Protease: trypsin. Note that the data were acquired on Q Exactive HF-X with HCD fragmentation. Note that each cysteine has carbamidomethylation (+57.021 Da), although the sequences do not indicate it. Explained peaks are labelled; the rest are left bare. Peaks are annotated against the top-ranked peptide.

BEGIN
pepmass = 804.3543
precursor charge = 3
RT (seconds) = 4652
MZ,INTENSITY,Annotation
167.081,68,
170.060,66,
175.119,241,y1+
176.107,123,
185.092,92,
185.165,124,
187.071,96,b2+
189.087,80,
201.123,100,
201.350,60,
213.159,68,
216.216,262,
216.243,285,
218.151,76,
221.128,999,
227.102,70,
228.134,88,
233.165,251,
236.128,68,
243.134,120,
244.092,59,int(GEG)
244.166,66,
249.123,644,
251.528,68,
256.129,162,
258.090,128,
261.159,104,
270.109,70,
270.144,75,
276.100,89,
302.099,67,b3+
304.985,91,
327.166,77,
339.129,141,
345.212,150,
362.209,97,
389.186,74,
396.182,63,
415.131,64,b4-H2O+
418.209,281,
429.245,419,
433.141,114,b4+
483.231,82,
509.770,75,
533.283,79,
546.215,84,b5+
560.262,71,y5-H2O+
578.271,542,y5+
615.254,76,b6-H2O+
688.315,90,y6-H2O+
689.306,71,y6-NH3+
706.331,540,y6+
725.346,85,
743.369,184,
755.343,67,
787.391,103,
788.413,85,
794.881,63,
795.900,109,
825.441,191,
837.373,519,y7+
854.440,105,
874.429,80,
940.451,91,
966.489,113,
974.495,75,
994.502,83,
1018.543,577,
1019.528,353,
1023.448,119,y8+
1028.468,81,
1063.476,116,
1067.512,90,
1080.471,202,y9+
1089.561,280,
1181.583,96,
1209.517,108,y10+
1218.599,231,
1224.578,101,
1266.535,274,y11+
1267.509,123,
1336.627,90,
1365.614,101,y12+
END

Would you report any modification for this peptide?
No modifications to list.

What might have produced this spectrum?
#1 EGDMISNGEIVGEGWMQGTNMR 99%

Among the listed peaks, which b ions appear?
b2, b3, b4 and b5.